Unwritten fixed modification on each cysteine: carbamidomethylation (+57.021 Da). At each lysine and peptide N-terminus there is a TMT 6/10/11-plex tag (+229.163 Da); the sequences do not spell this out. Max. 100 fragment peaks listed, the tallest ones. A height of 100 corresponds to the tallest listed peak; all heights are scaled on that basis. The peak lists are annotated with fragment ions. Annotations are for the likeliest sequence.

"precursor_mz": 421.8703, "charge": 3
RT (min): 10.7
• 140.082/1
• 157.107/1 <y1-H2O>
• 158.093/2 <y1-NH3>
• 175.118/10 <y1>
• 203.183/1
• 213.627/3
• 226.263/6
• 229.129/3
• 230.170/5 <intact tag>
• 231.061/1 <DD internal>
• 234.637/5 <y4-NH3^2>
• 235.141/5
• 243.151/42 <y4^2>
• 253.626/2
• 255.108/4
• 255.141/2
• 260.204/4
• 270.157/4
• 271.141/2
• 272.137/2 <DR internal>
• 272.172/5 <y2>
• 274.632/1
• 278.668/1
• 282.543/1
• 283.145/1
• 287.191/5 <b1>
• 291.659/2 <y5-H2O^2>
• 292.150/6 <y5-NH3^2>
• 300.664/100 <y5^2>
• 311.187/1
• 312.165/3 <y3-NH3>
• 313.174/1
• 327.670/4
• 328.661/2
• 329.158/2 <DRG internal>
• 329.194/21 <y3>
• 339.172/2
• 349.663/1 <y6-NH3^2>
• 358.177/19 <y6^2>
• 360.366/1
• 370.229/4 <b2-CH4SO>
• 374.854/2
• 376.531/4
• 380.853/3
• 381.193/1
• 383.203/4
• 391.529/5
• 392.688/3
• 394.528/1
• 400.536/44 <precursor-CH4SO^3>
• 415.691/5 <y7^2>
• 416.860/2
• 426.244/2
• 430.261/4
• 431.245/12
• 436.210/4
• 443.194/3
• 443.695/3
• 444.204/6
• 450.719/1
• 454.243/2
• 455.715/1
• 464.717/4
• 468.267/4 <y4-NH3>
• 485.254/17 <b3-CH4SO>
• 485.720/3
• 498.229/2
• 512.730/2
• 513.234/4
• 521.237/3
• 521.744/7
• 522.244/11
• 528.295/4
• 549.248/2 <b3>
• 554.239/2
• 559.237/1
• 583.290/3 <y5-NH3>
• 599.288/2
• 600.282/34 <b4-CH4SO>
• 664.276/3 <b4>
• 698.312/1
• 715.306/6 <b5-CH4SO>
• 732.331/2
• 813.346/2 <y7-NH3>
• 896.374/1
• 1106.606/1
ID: GM(+15.99)DDDRGPR
Match confidence: secure, 99%
Other candidates: nothing close
Monoisotopic mass: 1262.5876 Da | Precursor mass error: +1.1 ppm | Protein match: Eukaryotic translation initiation factor 3 subunit A (EIF3A, Q14152) | Taxon: Homo sapiens | Measured neutral mass: 1262.589 Da | Residues whose order the peaks leave open: none

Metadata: Source organism: Homo sapiens. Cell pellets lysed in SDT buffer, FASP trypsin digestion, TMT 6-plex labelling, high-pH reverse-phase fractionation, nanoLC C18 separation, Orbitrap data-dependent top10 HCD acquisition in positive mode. Sample details: strain: SaOS-2; material: osteosarcoma cells; tmt mix: MST4 overexpression and empty vector control, three replicates each. Cleaved with trypsin. Data were collected with HCD fragmentation on Orbitrap Fusion.